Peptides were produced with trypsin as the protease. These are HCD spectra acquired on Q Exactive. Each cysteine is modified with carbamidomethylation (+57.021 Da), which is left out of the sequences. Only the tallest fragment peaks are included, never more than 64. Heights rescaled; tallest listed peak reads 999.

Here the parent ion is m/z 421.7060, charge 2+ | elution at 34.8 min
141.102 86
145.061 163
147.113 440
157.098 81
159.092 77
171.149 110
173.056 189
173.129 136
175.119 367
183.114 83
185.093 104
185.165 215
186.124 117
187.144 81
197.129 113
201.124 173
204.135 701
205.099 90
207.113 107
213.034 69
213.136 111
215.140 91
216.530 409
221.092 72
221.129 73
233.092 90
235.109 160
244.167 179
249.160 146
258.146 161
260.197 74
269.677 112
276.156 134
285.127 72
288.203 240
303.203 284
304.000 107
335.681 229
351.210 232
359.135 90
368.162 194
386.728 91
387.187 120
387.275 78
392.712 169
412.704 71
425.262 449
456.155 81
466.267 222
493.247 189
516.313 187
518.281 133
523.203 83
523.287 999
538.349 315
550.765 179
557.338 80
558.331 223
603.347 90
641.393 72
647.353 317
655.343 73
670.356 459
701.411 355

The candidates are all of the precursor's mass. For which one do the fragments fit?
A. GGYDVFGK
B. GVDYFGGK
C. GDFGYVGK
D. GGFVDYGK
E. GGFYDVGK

Answer: C (GDFGYVGK). Matched b and y fragment ions: 2 for A, 3 for B, 8 for C, 2 for D and 3 for E.

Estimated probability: 99%
Ion assignments: 145.061 a2; 147.113 y1; 173.056 b2; 186.124 y2-H2O; 204.135 y2; 303.203 y3; 335.681 y6^2+; 359.135 b4-H2O; 368.162 int(FGY); 412.704 p-H2O^2+; 466.267 y4; 523.287 y5; 670.356 y6